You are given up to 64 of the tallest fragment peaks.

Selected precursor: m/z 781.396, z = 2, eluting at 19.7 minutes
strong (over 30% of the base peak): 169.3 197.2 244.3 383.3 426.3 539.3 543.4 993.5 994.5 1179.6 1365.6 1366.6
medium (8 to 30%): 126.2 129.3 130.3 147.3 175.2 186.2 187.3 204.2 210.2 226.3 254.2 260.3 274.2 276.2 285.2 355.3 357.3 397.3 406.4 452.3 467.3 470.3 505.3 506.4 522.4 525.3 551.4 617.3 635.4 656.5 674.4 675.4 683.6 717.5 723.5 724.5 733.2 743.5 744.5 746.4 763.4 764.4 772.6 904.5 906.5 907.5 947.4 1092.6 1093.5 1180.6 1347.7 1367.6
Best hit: PVGESVSYSIHSTAK
Certainty: almost certain
Alternatives: -
Matched intensity: 58% | Bonds covered: 11 of 14 | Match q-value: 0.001 | Specificity: one end was not made by the enzyme
Ion assignments: 147.3 (y1), 169.3 (a2), 197.2 (b2), 226.3 (a3), 254.2 (b3), 355.3 (a4), 383.3 (b4), 406.4 (y4), 452.3 (b5-H2O), 470.3 (b5), 525.3 (y5-H2O), 543.4 (y5), 551.4 (b6-H2O), 656.5 (y6), 683.6 (y13^2), 733.2 (y14^2), 743.5 (y7), 744.5 (y7 iso1), 772.6 (parent-H2O^2), 906.5 (y8 or b9), 993.5 (y9), 994.5 (y9 iso1), 1092.6 (y10), 1093.5 (y10 iso1), 1179.6 (y11), 1180.6 (y11 iso1), 1347.7 (y13-H2O), 1365.6 (y13), 1366.6 (y13 iso1)

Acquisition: The material is from Homo sapiens. The sample: material: cerebrospinal fluid. The proteins underwent trypsin digestion. Peptides were fragmented with HCD and the spectra were recorded on Orbitrap Fusion Lumos. Fragment m/z values are accurate only to about 0.5.